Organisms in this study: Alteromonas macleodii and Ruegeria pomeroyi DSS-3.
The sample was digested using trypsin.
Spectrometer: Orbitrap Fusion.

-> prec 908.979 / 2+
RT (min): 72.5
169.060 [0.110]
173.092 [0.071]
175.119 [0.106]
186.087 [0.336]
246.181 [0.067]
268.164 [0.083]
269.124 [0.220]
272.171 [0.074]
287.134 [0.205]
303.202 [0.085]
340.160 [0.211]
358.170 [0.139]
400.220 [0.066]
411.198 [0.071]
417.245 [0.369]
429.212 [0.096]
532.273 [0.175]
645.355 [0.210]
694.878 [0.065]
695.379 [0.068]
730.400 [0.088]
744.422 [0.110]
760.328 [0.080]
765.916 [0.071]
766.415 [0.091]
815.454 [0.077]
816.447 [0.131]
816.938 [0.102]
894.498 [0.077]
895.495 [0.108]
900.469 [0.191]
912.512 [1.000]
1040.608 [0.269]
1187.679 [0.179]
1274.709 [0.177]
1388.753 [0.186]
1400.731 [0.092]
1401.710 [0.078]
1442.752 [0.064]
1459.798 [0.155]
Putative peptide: GQTAANSFKPAVLDNGVK
How sure: 99%
Not ruled out: none close
Chemical formula: C79H129N23O26
Theoretical neutral mass: 1815.9479 Da
Matched intensity: 93%
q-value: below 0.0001
Source protein: Elongation factor P (efp, Q5LU15)
Protein positions: 144-161
Organism: Ruegeria pomeroyi
Precursor neutral mass: 1815.943 Da
Fragment matches:
m/z 169.060: b2-NH3
m/z 173.092: int TA
m/z 186.087: b2
m/z 246.181: y2
m/z 268.164: int PAV
m/z 269.124: b3-H2O
m/z 287.134: b3
m/z 303.202: y3
m/z 340.160: b4-H2O
m/z 358.170: b4
m/z 400.220: y4-NH3
m/z 411.198: b5-H2O
m/z 417.245: y4
m/z 429.212: b5
m/z 532.273: y5
m/z 645.355: y6
m/z 694.878: y13(2+)
m/z 695.379: y13(2+) iso1
m/z 730.400: y14(2+)
m/z 744.422: y7
m/z 760.328: b8-NH3
m/z 765.916: y15(2+)
m/z 766.415: y15(2+) iso1
m/z 815.454: y8
m/z 816.447: y16(2+)
m/z 894.498: y9-H2O
m/z 895.495: y9-NH3
m/z 900.469: precursor-NH3(2+)
m/z 912.512: y9
m/z 1040.608: y10
m/z 1187.679: y11
m/z 1274.709: y12
m/z 1388.753: y13
m/z 1442.752: y14-NH3
m/z 1459.798: y14